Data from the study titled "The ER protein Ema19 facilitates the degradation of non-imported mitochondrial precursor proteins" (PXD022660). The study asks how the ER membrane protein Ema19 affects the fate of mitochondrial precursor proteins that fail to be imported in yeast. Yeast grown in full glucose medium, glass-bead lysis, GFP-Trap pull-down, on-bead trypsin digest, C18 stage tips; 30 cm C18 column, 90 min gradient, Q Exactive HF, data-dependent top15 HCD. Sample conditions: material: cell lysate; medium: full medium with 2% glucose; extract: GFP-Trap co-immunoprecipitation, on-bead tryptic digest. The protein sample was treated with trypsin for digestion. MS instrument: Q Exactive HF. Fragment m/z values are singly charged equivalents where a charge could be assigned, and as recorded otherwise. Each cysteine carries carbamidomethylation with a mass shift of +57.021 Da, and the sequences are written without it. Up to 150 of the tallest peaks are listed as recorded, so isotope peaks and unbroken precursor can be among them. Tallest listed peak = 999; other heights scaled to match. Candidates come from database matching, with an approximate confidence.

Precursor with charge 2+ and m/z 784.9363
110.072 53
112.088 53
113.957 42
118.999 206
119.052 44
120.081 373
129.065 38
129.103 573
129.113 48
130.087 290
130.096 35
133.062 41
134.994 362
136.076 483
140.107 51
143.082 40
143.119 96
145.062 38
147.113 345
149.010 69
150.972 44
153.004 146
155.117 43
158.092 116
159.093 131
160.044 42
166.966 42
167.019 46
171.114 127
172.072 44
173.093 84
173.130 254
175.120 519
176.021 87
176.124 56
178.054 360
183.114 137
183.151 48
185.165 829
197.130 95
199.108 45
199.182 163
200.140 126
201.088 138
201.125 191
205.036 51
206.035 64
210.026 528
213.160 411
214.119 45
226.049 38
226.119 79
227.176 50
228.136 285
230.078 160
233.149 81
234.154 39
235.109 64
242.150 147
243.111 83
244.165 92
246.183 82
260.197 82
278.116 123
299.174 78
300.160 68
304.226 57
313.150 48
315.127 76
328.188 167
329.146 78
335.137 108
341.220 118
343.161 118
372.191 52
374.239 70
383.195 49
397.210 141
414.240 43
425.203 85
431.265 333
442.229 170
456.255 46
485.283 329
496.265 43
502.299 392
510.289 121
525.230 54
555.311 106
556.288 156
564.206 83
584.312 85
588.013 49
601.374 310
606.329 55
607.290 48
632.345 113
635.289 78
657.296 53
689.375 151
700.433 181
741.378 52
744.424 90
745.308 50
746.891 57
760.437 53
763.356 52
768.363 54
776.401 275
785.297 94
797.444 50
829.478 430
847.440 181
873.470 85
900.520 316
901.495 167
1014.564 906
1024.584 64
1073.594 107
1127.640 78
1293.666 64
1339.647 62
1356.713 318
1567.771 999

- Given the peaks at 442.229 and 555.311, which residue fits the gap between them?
  Delta = 113.082; match: leucine or isoleucine (L/I) (residue mass 113.084).

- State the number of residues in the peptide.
  It has 15 residues.

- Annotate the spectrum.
  y1 +K 147.11
y2 +I 260.20
y3 +N 374.24
y4 +G 431.27
y5 +A 502.30
y6 +V 601.37
y7 +V 700.43
y8 +E 829.48
y9 +A 900.52
y10 +N 1014.56
y11 +L 1127.64
y13 +DN 1356.71
b2 +LV 213.16
b3 +D 328.19
b4 +N 442.23
b5 +L 555.31
y1-H2O 129.10
y1-NH3 130.09
y4-NH3 414.24
b4-NH3 425.20
a2 185.17
int VAG 228.14
int AGN 243.11
int LNA 299.17
int NAE 315.13
int VDN 329.15
int DNL 343.16

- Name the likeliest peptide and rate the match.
  LVDNLNAEVVAGNIK
Confidence in the match: 0.99

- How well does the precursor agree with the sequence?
  Compared with the calculated m/z (784.9358), the error amounts to +0.7 ppm.